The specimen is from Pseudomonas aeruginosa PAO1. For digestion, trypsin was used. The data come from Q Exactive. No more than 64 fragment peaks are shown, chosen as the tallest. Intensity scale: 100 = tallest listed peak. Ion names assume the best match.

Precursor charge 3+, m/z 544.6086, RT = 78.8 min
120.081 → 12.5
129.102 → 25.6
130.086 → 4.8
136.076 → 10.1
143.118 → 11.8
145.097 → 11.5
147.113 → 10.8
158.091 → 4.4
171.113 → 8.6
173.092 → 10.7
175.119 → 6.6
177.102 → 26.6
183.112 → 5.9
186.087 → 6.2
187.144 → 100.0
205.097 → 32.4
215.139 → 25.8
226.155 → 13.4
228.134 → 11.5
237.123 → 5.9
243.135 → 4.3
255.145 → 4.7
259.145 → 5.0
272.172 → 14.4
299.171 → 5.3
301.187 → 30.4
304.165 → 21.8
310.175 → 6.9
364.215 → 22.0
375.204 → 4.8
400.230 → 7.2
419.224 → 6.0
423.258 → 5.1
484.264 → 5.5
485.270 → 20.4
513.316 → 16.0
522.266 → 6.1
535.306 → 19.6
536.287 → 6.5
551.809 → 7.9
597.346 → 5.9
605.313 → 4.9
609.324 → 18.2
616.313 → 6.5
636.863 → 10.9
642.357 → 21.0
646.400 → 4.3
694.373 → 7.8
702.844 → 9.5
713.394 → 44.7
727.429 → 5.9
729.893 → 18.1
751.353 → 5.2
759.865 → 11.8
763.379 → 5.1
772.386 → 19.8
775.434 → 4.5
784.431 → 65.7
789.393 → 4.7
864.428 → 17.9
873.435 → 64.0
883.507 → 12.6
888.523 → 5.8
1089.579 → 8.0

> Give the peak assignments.
* 120.081 = imm(F)
* 129.102 = y1-H2O
* 130.086 = y1-NH3
* 147.113 = y1
* 228.134 = b2
* 299.171 = b3
* 301.187 = y3
* 485.270 = y5
* 536.287 = y10-H2O^2
* 616.313 = y6
* 702.844 = y13^2
* 759.865 = y14^2
* 763.379 = y7
* 864.428 = y8
* 1089.579 = y10

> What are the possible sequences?
INAEDPKTFMPSPGK, 0.99

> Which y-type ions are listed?
y1, y3, y5, y6, y7, y8, y10, y13 and y14.

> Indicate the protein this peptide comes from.
Biotin carboxylase (accC, P37798), residues 339 to 353.

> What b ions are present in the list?
b2 and b3.